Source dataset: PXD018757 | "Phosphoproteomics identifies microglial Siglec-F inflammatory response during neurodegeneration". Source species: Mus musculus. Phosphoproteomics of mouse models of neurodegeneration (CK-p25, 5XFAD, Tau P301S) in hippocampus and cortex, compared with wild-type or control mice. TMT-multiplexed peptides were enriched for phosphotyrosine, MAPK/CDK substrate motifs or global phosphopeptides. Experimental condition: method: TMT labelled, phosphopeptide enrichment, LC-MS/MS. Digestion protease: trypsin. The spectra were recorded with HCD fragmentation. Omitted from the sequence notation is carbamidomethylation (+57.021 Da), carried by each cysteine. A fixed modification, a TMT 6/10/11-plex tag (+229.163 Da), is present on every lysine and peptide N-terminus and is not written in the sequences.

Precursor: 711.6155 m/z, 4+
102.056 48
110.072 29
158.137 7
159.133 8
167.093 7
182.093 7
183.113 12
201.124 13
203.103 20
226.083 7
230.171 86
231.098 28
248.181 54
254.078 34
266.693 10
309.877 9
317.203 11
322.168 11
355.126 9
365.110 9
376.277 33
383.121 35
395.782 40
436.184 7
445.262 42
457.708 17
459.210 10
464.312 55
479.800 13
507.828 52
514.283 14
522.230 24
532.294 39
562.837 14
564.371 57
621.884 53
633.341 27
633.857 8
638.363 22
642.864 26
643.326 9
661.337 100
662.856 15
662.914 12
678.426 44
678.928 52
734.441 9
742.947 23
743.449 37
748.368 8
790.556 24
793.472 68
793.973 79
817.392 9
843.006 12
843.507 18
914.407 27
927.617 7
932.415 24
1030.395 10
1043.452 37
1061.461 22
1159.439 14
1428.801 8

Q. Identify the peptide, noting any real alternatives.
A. {"SQSESS[Phospho]DEVTELDLSHGKK": "fairly high, 85%", "SQSES[Phospho]SDEVTELDLSHGKK": "very low, 15%"}
The fragments leave the site open.

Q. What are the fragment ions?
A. 376.277 is y1; 790.556 is y3; 395.782 is y3^2; 927.617 is y4; 464.312 is y4^2; 309.877 is y4^3; 507.828 is y5^2; 564.371 is y6^2; 621.884 is y7^2; 678.426 is y8^2; 742.947 is y9^2; 793.472 is y10^2; 843.006 is y11^2; 317.203 is b1; 445.262 is b2; 532.294 is b3; 661.337 is b4; 748.368 is b5; 1030.395 is b7; 1159.439 is b8; 734.441 is y9-17^2; 514.283 is b3-18; 643.326 is b4-18; 817.392 is b6-98; 932.415 is b7-98; 1061.461 is b8-98; 633.341 is a4; 183.113 is int VT-18; 201.124 is int VT; 203.103 is int TE-28; 231.098 is int TE; 459.210 is int EVTE; 102.056 is immonium E; 110.072 is immonium H; 230.171 is cleaved tag; 678.928 is y8^2 iso1; 743.449 is y9^2 iso1; 793.973 is y10^2 iso1; 843.507 is y11^2 iso1

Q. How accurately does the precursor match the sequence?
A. The calculated m/z is 711.6124, so the error is +4.3 ppm.

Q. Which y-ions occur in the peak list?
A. y1, y3, y4, y5, y6, y7, y8, y9, y10 and y11.

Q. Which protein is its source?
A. C2 domain-containing protein 5 (C2cd5, Q7TPS5), residues 657 to 675.